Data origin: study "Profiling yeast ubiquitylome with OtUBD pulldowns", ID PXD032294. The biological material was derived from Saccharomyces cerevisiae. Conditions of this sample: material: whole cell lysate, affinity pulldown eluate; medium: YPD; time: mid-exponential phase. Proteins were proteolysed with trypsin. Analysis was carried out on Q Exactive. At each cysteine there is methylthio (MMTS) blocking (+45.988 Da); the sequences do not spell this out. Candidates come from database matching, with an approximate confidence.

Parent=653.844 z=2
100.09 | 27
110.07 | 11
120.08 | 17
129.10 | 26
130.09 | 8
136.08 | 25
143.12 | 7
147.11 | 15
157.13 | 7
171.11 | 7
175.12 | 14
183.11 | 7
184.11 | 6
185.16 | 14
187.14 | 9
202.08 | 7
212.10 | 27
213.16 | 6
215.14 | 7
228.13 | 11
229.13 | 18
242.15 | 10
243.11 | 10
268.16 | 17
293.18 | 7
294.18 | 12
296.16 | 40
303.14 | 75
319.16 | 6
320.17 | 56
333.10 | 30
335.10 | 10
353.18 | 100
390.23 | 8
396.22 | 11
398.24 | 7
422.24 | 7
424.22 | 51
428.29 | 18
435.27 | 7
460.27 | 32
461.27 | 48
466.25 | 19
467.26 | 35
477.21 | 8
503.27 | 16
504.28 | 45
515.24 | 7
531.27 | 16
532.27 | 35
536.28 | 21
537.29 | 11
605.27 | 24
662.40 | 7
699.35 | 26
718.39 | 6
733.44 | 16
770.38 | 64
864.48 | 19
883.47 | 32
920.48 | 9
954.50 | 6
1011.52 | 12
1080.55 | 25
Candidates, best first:
1. [Gln->pyro-Glu]-QAIGAIAYNQFK: high, 99%
Modifications: cyclisation to pyroglutamate on the N-terminus
Elemental formula: C61H91N15O17
Calculated monoisotopic mass: 1305.6717 Da
Intensity explained: 39%
Bond coverage: 9 of 11
Identified fragments: b4 at 353.18, y6 at 770.38, b5 at 424.22, b3 at 296.16, y7 at 883.47, y5 at 699.35, y1-H2O at 129.10, imm. Y at 136.08, y4 at 536.28, imm. F at 120.08, a3 at 268.16, y1 at 147.11, y9 at 1011.52, y2 at 294.18, a5 at 396.22, internal-AIG at 242.15, y1-NH3 at 130.09, internal-AYNQ at 477.21, y3 at 422.24, y8 at 954.50